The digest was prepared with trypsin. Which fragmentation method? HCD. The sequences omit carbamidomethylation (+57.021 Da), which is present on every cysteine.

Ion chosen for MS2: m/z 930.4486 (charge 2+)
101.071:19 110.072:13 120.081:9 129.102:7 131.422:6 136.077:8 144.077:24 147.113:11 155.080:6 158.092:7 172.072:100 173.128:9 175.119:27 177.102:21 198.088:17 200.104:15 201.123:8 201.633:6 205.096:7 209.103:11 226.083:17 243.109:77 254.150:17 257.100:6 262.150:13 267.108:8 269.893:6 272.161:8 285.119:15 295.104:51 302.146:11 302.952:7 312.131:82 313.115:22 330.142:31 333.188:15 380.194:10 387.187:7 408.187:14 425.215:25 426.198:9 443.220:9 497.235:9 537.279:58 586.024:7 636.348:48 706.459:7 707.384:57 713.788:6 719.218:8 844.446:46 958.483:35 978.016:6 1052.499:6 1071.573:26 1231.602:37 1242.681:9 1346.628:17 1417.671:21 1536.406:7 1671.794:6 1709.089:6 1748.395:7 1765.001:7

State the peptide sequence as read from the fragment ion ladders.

The precursor m/z of 930.4486 at charge 2+ translates to a neutral mass of 1858.883 Da.

y ladder, read from the C-terminal end, beginning with water plus a proton (19.018):
y1 175.119: +156.101 = R
y2 262.150: +87.031 = S
y3 333.188: +71.038 = A
y5 537.279: +204.091 = a gap that could be F + G
y6 636.348: +99.069 = V
y7 707.384: +71.036 = A
y8 844.446: +137.062 = H
y9 958.483: +114.037 = N
y10 1071.573: +113.090 = L/I
y11 1231.602: +160.029 = C(+57.02)
y12 1346.628: +115.026 = D
y13 1417.671: +71.043 = A
Interval from the last y ion to the full peptide (MH+): 442.22 = a gap of unknown composition

From a start of one proton (1.007), the b ions read from the N-terminal end:
b? 172.072: +171.065 = a gap that could be G + N
b? 243.109: +71.037 = A
b? 330.142: +87.033 = S

The complement of y 1417.671 lies 113.08 from b 330.142: L/I

These steps get as far as {171.065}ASLADCLNHAV{204.091}ASR, leaving the gaps open. Leu and Ile weigh the same, so both are written L.

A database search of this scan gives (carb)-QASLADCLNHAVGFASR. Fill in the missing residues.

(carb)-Q accounts for the 171.065 gap (calc. 171.064).
GF accounts for the 204.091 gap (calc. 204.090).
Calculated mass 1858.874 Da; observed 1858.883 Da.

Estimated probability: 0.99
Annotation:
172.072 b1
312.131 b3-H2O
243.109 b2
537.279 y5
707.384 y7
636.348 y6
844.446 y8
1231.602 y11
958.483 y9
330.142 b3
175.119 y1
1071.573 y10
425.215 b4-H2O
144.077 a1
313.115 b3-NH3
1417.671 y13
177.102 GF-CO internal
101.071 imm(Q)
1346.628 y12
254.150 ASL-H2O internal
226.083 b2-NH3
333.188 y3
110.072 imm(H)
262.150 y2
302.146 a3
209.103 HA internal
497.235 b5-NH3
120.081 imm(F)
426.198 b4-NH3
173.128 SL-CO internal
272.161 ASL internal
201.123 SL internal
387.187 SLAD internal
158.092 y1-NH3
205.096 GF internal
1671.794 y16-NH3